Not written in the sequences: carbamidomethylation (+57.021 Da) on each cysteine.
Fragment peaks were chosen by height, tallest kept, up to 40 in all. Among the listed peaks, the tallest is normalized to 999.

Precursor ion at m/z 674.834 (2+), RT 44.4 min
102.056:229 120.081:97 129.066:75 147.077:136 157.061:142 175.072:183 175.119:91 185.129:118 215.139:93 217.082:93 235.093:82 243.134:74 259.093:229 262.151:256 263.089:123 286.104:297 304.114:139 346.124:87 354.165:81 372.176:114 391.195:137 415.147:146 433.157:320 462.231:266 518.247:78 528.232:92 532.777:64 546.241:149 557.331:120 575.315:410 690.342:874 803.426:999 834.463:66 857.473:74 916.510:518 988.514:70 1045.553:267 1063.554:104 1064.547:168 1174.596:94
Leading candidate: SSEELLDLAESR
Estimated confidence: 99%
Backbone bonds with an ion: 10 of 11; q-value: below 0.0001; Neutral mass: 1347.653 Da; Order not shown by the fragments: none
Explained peaks:
102.056	imm. E
147.077	a2+
157.061	b2-H2O+
175.072	b2+
175.119	y1+
185.129	internal LA
215.139	internal EL-CO
217.082	internal SE
243.134	internal EL
259.093	internal EE
262.151	y2+
286.104	b3-H2O+
304.114	b3+
346.124	internal SEE
354.165	internal EEL-H2O
372.176	internal EEL
391.195	y3+
415.147	b4-H2O+
433.157	b4+
462.231	y4+
518.247	a5+
528.232	b5-H2O+
546.241	b5+
575.315	y5+
690.342	y6+
803.426	y7+
916.510	y8+
1045.553	y9+
1174.596	y10+

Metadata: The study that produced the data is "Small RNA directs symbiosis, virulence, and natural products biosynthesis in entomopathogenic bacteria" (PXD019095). Sampled organism(s): Photorhabdus laumondii. The digest was prepared with trypsin. Instrument for these spectra: Q Exactive.